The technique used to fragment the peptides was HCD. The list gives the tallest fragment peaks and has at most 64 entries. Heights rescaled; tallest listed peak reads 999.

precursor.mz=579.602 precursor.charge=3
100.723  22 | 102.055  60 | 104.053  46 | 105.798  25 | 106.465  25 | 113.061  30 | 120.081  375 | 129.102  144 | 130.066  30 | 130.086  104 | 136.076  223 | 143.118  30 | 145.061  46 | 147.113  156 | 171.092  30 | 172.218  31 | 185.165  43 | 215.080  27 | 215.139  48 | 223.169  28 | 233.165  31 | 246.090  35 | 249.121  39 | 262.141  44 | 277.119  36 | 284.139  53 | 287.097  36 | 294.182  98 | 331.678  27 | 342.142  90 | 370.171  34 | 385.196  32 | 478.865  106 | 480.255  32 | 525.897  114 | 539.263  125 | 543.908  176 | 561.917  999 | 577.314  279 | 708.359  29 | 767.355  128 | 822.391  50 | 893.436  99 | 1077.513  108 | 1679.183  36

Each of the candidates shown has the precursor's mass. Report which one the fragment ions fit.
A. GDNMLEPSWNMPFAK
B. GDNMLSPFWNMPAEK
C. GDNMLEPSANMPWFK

GDNMLEPSANMPWFK, option C. Matched b and y fragment ions: 5 for A, 2 for B and 10 for C.

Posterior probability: 90%
Matched peaks:
102.06 → E immonium
104.05 → M immonium
120.08 → F immonium
129.10 → y1-H2O
130.09 → y1-NH3
145.06 → a2
147.11 → y1
287.10 → b3
294.18 → y2
370.17 → PSAN internal
480.26 → y3
539.26 → y9^2
577.31 → y4
708.36 → y5
822.39 → y6
893.44 → y7
1077.51 → y9